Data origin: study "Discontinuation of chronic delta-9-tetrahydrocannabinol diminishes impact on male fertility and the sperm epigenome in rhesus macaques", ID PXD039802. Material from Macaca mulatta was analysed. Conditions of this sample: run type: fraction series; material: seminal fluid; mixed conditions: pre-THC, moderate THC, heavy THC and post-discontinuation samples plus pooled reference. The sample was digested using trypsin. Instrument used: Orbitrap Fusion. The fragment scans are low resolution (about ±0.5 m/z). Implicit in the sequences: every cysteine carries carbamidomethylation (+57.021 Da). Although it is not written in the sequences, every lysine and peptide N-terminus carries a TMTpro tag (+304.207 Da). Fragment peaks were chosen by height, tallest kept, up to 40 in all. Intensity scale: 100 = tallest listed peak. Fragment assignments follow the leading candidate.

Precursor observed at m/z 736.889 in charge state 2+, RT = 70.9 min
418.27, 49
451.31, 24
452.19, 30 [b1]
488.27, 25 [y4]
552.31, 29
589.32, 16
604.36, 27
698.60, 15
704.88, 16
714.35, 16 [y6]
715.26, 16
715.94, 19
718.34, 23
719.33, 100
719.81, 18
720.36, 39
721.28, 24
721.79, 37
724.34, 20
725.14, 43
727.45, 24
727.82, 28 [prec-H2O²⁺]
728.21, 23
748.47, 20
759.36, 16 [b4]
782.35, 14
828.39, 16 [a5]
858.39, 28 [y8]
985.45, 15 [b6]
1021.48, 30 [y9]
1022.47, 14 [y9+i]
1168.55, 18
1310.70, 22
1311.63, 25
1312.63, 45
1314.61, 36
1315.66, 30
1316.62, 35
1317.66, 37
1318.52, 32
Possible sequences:
* FYGSPEELAR (high, 90%)
PTMs: only the fixed ones
Calculated monoisotopic mass: 1471.7632 Da
Matched intensity: 20%
Stretches of unproven order: G3-S4, P5-E6, E7-R10